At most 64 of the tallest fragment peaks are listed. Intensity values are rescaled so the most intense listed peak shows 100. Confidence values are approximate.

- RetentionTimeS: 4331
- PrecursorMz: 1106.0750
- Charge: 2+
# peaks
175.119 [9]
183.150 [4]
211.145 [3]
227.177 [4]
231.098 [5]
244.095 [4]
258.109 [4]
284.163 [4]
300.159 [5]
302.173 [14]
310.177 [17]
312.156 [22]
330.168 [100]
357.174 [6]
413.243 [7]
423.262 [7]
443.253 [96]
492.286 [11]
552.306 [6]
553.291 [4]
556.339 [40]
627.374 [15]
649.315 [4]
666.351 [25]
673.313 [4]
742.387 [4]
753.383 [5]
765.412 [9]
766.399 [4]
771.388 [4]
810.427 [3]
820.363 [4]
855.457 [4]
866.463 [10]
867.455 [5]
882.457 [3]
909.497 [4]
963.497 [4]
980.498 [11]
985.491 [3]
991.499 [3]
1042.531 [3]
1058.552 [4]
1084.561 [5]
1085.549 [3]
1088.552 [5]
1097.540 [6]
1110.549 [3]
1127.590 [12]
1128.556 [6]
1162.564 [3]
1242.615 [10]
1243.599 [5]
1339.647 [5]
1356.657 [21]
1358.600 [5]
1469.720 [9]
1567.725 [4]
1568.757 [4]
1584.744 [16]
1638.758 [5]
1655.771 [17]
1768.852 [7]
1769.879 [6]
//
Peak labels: {"310.177": "y(2) +YK", "423.262": "y(3) +I", "552.306": "y(4) +E", "666.351": "y(5) +N", "765.412": "y(6) +V", "866.463": "y(7) +T", "980.498": "y(8) +N", "1127.590": "y(9) +F", "1242.615": "y(10) +D", "1356.657": "y(11) +N", "1469.720": "y(12) +I", "1584.744": "y(13) +D", "1655.771": "y(14) +A", "1768.852": "y(15) +L", "231.098": "b(2) +[+27.9949]-TT", "330.168": "b(3) +V", "443.253": "b(4) +L", "556.339": "b(5) +L", "627.374": "b(6) +A", "742.387": "b(7) +D", "1084.561": "b(10) +IND", "649.315": "y(5)-NH3", "963.497": "y(8)-NH3", "1110.549": "y(9)-NH3", "1567.725": "y(13)-NH3", "1638.758": "y(14)-NH3", "312.156": "b(3)-H2O", "302.173": "a(3)", "1097.540": "parent-NH3++", "227.177": "internal LL", "244.095": "internal NE", "300.159": "internal LAD", "413.243": "internal LLAD"}
Possible sequences:
1. [+27.9949]-TTVLLADINDFNTVNEIYK [0.90]
PTMs: formylation on the N-terminus; Precursor mass error: +11.2 ppm; Share of listed intensity explained: 79%; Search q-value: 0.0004; Protein match: 2-iminobutanoate/2-iminopropanoate deaminase (RIDA, P52758); Protein positions: 79-97; Protein's organism: Homo sapiens; Stretches of unproven order: T1-T2, Y18-K19

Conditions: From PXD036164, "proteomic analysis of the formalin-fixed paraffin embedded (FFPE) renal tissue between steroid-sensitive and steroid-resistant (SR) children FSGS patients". The sample derives from Homo sapiens. Recorded for this sample: material: kidney biopsy, formalin-fixed paraffin-embedded; clinical group: focal segmental glomerulosclerosis (children). The protease here was trypsin. Tandem mass spectra were obtained on Q Exactive HF by means of HCD fragmentation.